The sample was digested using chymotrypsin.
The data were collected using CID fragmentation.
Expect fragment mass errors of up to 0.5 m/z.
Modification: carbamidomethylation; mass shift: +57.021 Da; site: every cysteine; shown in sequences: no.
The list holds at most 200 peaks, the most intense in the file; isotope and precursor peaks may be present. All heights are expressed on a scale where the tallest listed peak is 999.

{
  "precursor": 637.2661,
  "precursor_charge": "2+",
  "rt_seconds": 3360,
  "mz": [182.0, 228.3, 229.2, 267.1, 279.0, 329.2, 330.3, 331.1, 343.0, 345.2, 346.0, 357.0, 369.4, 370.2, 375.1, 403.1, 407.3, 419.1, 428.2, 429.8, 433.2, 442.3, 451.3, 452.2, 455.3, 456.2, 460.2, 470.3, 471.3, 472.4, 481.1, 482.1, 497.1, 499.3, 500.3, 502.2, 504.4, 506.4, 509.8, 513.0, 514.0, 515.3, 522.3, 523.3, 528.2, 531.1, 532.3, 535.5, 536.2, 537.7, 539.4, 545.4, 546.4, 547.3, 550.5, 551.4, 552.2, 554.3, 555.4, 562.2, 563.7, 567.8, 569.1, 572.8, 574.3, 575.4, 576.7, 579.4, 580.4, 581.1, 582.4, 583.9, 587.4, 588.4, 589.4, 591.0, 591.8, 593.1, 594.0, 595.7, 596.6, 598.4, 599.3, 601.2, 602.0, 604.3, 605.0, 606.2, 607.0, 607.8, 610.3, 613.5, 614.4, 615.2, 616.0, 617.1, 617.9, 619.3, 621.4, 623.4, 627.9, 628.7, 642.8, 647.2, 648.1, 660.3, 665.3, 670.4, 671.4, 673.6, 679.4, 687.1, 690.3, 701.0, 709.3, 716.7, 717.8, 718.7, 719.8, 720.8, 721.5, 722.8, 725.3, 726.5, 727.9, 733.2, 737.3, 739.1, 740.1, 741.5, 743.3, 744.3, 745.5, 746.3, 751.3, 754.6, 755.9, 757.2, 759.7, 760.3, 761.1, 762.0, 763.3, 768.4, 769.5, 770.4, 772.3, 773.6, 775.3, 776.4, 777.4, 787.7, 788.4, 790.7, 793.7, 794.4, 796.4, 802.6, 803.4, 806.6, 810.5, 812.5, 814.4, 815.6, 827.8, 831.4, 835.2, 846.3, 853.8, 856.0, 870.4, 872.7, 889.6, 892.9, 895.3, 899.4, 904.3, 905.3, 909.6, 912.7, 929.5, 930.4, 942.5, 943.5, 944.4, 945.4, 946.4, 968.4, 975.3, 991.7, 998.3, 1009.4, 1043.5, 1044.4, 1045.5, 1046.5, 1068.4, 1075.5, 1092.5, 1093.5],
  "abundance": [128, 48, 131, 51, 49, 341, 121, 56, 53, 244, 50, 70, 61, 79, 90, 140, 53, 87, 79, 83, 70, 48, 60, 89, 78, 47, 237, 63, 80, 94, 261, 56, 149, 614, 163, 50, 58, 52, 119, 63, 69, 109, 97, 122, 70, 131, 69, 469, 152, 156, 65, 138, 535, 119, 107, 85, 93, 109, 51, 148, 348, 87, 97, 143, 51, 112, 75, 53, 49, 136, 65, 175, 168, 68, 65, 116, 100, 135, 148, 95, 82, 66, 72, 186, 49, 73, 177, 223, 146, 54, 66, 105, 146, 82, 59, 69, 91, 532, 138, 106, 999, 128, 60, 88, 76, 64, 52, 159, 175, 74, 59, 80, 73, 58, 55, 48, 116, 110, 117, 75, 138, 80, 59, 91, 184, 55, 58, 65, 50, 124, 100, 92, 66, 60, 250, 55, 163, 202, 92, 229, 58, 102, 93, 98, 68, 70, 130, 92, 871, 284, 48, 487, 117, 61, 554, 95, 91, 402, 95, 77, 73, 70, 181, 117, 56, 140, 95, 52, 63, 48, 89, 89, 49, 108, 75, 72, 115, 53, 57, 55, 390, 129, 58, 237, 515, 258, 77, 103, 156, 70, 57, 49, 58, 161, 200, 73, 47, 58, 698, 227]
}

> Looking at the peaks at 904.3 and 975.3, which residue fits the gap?
The peaks are 71.0 apart, matching alanine (A) with residue mass 71.0.

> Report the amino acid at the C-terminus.
Y (tyrosine).

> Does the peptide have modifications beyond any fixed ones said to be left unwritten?
No reportable modification.

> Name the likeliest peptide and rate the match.
GLQAEDEADYY
ID confidence: high, 99%

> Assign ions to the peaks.
y2	345.2
b4	370.2
y3	460.2
b5	499.3
b5 isotope	500.3
b6	614.4
precursor-H2O++	627.9
y5	660.3
b7-H2O	725.3
b7	743.3
y6	775.3
y6 isotope	776.4
b8	814.4
b8 isotope	815.6
y7	904.3
y7 isotope	905.3
b9	929.5
b9 isotope	930.4
y8	975.3
b10-NH3	1075.5
b10	1092.5
b10 isotope	1093.5

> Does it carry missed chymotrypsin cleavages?
2 missed, following L2 and Y10.

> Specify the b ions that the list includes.
b4, b5, b6, b7, b8, b9 and b10.

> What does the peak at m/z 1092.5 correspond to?
The peak at m/z 1092.5 is b10: the first 10 residues (GLQAEDEADY), charge 1+.

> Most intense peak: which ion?
What appears at m/z 627.9 is precursor-H2O++, namely the whole peptide after loss of water.